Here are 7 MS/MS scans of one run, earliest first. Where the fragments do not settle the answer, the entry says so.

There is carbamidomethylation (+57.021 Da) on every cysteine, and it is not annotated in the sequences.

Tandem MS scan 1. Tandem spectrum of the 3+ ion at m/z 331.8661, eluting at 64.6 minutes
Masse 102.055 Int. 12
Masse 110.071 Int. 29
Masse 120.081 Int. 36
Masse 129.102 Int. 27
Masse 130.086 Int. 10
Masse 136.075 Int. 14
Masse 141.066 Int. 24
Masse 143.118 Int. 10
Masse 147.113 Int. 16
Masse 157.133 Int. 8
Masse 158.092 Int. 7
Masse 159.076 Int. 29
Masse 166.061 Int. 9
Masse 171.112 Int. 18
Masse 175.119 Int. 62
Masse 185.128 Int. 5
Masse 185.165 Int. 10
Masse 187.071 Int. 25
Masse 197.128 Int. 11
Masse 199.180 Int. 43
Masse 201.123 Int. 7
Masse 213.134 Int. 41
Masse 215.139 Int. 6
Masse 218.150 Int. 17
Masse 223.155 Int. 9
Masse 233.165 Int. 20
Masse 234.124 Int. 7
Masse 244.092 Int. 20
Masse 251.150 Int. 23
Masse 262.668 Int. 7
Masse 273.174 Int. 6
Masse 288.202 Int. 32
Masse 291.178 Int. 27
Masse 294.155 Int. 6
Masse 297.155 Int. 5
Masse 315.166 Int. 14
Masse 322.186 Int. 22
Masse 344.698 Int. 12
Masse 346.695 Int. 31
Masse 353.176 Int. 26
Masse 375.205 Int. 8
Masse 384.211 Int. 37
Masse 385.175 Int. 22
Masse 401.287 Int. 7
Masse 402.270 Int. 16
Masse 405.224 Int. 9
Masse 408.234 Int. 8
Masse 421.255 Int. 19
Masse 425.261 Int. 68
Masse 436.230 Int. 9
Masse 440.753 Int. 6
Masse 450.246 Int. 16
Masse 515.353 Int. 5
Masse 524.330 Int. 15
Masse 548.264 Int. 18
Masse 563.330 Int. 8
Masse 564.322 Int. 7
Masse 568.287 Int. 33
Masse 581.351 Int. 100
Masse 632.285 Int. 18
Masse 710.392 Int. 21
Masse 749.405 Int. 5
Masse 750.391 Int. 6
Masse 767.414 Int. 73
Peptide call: none found

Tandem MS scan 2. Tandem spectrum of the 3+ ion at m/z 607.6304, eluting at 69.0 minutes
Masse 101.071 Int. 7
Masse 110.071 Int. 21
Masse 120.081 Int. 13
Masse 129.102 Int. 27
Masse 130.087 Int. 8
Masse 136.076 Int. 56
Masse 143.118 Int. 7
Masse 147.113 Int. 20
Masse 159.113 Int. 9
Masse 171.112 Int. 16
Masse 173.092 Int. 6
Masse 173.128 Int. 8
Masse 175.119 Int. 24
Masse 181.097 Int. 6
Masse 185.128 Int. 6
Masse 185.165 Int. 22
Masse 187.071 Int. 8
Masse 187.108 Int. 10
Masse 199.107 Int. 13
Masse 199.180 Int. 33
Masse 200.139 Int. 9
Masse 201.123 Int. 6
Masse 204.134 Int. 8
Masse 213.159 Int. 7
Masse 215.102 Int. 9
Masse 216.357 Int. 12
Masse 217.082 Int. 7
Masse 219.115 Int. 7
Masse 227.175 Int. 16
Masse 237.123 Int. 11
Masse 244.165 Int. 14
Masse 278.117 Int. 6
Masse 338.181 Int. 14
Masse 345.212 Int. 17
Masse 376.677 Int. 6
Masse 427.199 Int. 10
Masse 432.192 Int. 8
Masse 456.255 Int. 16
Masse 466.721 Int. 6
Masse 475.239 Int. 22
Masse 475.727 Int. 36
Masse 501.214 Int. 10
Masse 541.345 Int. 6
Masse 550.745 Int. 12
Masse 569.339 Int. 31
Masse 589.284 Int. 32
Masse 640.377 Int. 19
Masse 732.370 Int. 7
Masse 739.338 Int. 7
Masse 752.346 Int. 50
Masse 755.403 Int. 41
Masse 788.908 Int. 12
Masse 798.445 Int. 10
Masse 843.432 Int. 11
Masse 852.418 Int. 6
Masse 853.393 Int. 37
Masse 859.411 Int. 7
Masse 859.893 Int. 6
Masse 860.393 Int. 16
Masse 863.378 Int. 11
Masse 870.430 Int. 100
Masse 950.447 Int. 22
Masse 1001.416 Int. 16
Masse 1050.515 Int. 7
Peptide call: DRLALADDPTYNHYR at M+1, 0.99
Labelled peaks:
110.071 H immonium
136.076 Y immonium
171.112 internal PT-CO
175.119 y1+
181.097 internal PT-H2O
185.128 internal LA
187.071 internal AD
199.107 internal PT
338.181 y2+
376.677 y5++
427.199 y6++
456.255 b4+
466.721 y7-H2O++
475.239 y3+
475.727 y7++
541.345 a5+
569.339 b5+
589.284 y4+
640.377 b6+
752.346 y5+
755.403 b7+
852.418 b8-H2O+
853.393 y6+
870.430 b8+
950.447 y7+
1050.515 b10-H2O+

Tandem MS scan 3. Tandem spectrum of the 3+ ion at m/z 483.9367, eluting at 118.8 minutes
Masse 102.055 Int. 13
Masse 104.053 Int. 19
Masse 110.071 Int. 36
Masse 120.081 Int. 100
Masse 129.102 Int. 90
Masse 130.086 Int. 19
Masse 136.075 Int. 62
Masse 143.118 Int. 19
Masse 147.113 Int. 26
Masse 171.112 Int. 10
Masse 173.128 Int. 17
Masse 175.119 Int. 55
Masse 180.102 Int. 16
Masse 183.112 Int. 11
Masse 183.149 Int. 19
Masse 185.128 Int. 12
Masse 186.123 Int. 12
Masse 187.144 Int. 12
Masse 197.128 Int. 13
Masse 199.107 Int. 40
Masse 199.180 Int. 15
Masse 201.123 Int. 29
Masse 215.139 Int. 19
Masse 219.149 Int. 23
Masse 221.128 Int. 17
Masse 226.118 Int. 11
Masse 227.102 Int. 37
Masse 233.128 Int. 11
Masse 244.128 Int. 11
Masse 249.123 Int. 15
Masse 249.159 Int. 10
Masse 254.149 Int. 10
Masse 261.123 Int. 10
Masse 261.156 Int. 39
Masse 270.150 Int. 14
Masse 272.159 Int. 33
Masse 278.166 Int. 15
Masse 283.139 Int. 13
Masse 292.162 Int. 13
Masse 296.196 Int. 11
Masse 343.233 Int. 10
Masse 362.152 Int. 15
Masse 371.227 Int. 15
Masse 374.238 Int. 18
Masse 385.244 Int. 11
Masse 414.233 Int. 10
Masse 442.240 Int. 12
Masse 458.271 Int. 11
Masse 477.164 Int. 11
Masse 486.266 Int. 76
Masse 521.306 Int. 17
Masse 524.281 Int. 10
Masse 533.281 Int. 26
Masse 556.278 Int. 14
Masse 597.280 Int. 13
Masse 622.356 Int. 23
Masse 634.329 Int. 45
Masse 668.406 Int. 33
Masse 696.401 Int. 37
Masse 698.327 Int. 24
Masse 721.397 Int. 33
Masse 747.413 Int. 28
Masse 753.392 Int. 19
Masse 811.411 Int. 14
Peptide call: LRDTPIMTFINK at M+1, 0.99
Labelled peaks:
104.053 M immonium
120.081 F immonium
129.102 y1-H2O+
130.086 y1-NH3+
147.113 y1+
244.128 y2-NH3+
261.156 y2+
292.162 b5++
374.238 y3+
458.271 a4+
486.266 b4+
521.306 y4+
524.281 y9-NH3++
622.356 y5+
668.406 a6+
696.401 b6+
753.392 y6+

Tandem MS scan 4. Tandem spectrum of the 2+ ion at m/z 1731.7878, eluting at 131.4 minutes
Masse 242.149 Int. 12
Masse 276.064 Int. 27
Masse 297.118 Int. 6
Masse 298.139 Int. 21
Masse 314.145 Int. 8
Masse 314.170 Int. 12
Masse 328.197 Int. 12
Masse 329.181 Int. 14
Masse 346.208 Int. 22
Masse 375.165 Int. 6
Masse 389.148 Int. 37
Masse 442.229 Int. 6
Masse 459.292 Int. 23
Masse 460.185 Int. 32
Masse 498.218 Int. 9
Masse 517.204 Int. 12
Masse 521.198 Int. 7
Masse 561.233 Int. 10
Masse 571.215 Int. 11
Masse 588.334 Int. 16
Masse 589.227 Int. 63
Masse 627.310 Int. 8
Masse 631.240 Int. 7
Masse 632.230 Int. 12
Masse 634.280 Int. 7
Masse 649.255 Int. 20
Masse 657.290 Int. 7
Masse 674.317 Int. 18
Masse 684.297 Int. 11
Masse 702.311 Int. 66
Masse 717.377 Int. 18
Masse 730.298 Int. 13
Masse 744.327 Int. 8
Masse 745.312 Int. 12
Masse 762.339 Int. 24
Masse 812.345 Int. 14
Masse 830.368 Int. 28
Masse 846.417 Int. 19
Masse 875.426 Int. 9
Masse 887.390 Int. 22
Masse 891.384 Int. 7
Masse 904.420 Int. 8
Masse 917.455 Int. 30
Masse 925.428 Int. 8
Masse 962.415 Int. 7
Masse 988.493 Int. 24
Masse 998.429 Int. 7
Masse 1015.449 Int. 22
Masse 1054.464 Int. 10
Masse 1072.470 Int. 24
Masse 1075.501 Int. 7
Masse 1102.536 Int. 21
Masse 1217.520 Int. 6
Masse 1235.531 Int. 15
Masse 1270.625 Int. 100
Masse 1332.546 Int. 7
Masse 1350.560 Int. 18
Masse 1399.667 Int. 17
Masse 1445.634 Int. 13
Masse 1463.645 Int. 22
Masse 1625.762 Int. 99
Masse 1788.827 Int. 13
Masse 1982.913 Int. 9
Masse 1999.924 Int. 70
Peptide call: no confident match

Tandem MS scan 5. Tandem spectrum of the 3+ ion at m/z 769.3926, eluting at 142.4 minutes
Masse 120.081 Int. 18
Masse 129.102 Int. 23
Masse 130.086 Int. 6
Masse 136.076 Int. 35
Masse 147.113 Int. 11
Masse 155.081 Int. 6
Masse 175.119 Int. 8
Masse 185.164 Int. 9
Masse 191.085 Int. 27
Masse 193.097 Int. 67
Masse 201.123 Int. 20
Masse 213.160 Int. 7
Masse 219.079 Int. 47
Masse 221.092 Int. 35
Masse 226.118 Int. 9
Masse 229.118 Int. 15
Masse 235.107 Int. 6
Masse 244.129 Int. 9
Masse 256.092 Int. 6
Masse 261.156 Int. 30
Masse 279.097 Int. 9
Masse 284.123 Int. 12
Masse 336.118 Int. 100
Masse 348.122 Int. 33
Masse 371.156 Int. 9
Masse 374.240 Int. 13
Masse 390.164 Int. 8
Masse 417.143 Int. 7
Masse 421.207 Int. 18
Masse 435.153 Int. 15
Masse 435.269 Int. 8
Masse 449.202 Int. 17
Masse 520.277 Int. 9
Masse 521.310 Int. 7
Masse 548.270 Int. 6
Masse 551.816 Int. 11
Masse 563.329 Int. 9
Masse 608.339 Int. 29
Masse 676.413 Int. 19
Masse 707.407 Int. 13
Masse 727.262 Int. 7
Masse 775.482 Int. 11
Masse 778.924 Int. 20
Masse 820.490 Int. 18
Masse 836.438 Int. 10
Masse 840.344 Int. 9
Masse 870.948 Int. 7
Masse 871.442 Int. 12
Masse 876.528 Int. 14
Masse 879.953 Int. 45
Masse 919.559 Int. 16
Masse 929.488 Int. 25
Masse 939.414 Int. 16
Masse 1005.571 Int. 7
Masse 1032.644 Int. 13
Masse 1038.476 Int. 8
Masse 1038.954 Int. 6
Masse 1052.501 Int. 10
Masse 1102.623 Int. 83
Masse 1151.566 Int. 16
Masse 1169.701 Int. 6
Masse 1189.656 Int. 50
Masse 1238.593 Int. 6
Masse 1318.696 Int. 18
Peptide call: GYDLVSN(+0.98)GTDNHLVLVSFLNK, 0.98
Precursor mass error: -1.3 ppm
Labelled peaks:
120.081 F immonium
129.102 y1-H2O+
130.086 y1-NH3+
136.076 Y immonium
147.113 y1+
185.164 internal LV-CO
193.097 a2+
201.123 internal DL-CO
213.160 internal LV
221.092 b2+
229.118 internal DL
235.107 internal SF
244.129 y2-NH3+
261.156 y2+
279.097 internal YD
336.118 b3+
374.240 y3+
421.207 a4+
449.202 b4+
520.277 a5+
521.310 y4+
548.270 b5+
608.339 y5+
707.407 y6+
778.924 y14++
820.490 y7+
836.438 y15++
870.948 y16-H2O++
871.442 y16-NH3++
879.953 y16++
919.559 y8+
929.488 y17++
1032.644 y9+
1169.701 y10+

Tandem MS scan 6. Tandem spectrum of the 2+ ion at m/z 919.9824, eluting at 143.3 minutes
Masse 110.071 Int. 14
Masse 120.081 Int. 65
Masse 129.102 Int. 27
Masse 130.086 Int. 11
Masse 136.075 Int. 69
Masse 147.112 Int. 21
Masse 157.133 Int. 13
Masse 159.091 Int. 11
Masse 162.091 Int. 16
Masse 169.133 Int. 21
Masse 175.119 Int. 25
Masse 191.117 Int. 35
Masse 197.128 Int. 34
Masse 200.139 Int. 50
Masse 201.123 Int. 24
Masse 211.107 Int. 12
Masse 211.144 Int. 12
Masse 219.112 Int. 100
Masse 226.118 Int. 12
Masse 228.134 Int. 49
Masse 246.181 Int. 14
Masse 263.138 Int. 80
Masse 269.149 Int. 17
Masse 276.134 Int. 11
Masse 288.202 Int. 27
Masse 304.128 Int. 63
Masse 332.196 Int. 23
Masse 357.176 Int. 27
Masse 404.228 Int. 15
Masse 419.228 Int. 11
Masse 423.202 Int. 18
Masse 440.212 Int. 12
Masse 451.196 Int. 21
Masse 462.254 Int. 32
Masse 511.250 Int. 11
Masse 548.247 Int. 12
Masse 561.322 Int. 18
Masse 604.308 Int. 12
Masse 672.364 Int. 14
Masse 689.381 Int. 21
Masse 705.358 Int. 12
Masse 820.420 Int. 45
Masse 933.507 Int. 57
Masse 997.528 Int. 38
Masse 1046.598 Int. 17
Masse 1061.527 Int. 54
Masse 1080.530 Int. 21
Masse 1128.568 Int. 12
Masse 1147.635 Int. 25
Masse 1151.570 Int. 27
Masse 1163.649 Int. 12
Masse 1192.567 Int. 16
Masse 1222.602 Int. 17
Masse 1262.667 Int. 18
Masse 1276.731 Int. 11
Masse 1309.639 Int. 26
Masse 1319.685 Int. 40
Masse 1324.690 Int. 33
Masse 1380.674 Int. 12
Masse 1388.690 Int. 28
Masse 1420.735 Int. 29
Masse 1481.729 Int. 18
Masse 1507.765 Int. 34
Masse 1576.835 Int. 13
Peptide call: GLGHAILTGETLIGNEPF, 0.25; else PIRSAM(+15.99)YAMLLEGSRK, 0.05; else other, 0.70
More than one peptide fits the precursor and some of the fragments.
Labelled peaks for the leading candidate:
110.071 H immonium
120.081 F immonium
200.139 a3+
228.134 b3+
263.138 y2+
1163.649 b12+
1276.731 b13+
1576.835 b16+

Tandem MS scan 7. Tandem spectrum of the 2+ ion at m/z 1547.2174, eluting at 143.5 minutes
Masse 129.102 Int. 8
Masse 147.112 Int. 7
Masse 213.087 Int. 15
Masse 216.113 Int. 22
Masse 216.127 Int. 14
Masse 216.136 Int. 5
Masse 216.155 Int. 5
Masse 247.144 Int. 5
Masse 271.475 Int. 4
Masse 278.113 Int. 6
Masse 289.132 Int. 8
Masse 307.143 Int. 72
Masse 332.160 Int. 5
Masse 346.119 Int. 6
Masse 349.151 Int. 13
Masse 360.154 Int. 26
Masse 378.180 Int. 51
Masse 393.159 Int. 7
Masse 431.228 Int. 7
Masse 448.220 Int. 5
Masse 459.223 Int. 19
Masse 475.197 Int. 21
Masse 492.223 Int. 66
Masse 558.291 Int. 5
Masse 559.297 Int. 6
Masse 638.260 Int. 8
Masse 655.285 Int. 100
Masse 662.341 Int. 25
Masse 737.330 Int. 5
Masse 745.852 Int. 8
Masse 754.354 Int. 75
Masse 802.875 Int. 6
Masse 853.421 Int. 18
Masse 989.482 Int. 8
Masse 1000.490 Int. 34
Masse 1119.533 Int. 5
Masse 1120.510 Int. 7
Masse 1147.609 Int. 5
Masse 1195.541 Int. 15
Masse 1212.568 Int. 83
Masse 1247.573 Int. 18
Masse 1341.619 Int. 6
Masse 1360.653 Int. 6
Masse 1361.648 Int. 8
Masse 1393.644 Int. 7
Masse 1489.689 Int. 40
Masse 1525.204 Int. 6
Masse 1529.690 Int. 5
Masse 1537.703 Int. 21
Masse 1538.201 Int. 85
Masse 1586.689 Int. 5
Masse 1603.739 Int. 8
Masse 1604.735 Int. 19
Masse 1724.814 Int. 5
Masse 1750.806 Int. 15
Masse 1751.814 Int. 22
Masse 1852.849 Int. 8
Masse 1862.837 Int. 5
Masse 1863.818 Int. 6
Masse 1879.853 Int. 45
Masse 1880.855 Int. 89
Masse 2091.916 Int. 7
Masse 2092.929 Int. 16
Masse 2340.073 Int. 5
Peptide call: NMFIRP(+15.99)TEDELENFEPDFVVYNACK, 0.85; else other, 0.15
Precursor mass error: +9.9 ppm
Labelled peaks:
129.102 y1-H2O+
147.112 y1+
213.087 internal PD
247.144 internal FV
278.113 internal YN
289.132 y2-H2O+
307.143 y2+
346.119 internal NAC
349.151 internal YNA
360.154 internal PDF
378.180 y3+
393.159 b3+
448.220 internal VYNA
459.223 internal PDFV
475.197 y4-NH3+
492.223 y4+
558.291 internal PDFVV
638.260 y5-NH3+
655.285 y5+
662.341 b5+
737.330 y6-NH3+
754.354 y6+
853.421 y7+
1000.490 y8+
1120.510 b9+
1195.541 y10-NH3+
1212.568 y10+
1341.619 y11+
1538.201 precursor-H2O++
1863.818 b15-H2O+

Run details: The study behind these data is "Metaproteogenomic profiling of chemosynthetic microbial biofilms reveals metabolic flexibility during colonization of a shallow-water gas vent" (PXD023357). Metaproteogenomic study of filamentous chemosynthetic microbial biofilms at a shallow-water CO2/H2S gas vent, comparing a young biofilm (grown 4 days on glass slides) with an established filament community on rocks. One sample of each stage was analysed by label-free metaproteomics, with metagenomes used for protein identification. The sample: organism: microbial mat metagenome (Epsilon- and Gammaproteobacteria); material: filamentous microbial biofilm; setting: shallow-water marine gas vent, about 3 m depth; extract: total protein, Laemmli buffer and urea, in-gel trypsin digest; method: label-free nanoLC-MS/MS, C18, Q Exactive HF, data-dependent acquisition. Digestion of the proteins employed trypsin.